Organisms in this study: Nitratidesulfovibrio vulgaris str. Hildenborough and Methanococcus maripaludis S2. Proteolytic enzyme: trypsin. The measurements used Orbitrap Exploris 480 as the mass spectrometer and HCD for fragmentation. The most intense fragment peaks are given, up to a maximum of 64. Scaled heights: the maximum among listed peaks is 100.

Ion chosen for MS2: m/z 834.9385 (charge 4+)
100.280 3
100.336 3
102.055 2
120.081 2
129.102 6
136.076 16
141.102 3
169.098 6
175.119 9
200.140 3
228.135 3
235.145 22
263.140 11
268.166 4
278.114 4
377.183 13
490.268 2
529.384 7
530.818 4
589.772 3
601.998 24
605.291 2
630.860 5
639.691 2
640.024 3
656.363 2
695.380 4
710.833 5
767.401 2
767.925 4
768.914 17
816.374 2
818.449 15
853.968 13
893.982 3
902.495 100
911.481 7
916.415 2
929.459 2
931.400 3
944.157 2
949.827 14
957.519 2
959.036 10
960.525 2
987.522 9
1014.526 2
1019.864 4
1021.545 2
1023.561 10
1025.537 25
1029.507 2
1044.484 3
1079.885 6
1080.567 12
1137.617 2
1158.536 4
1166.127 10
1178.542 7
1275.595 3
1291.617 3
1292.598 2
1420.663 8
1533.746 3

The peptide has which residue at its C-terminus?
Arginine [R].

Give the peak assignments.
y1 +R = 175.12, y4 +LIK = 529.38, y8²⁺ = 530.82, y10²⁺ +AE = 630.86, y11²⁺ +E = 695.38, y12²⁺ +F = 768.91, y13²⁺ +V = 818.45, y14²⁺ +A = 853.97, y15²⁺ +P = 902.50, y15³⁺ = 602.00, y16²⁺ +L = 959.04, y16³⁺ = 639.69, y17²⁺ +E = 1023.56, y19²⁺ +DI = 1137.62, y20²⁺ +G = 1166.13, y24³⁺ = 911.48, y25³⁺ +D = 949.83, y26³⁺ +L = 987.52, y27³⁺ +N = 1025.54, y28³⁺ +Y = 1079.89, b2 +VY = 263.14, b3 +N = 377.18, b4 +L = 490.27, b5 +D = 605.29, b11 = 1178.54, b11²⁺ = 589.77, b12 +I = 1291.62, b13 +E = 1420.66, b13²⁺ = 710.83, b14 +L = 1533.75, y3-NH3²⁺ = 200.14, y15-NH3²⁺ = 893.98, a2 = 235.15, internal PA-CO = 141.10, internal PA = 169.10, internal NL = 228.14, internal PAV = 268.17, internal YN = 278.11, immonium E = 102.06, immonium F = 120.08, immonium Y = 136.08, y16³⁺ 13C = 640.02

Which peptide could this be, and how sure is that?
VYNLDGSEKGDIELPAVFEAEYRPDLIKR (confidence 99%)

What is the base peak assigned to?
The signal at m/z 902.495 is annotated y15²⁺: the last 15 residues (PAVFEAEYRPDLIKR), charge 2+.